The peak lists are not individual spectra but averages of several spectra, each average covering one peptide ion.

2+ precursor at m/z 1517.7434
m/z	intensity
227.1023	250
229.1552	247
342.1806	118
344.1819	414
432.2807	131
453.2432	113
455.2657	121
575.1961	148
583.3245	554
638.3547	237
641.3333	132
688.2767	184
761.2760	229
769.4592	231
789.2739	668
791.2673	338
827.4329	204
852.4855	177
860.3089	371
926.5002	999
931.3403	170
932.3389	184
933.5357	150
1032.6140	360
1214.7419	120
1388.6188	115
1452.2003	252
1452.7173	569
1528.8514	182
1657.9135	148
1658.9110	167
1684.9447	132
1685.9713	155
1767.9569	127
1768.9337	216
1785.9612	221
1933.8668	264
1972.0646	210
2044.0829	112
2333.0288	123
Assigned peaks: 769.4592 = y7 | 1768.9337 = y16-NH3 M+1 | 933.5357 = y17-H2O 2+ | 432.2807 = y4 | 1767.9569 = y16-NH3
Best match: QTGC[Carbamidomethyl]AMLC[Carbamidomethyl]AASVQEAQDFALISHIATLK (prob. 0.60); other (prob. 0.40)

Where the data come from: The sample was taken from Escherichia coli. The method of fragmentation was HCD.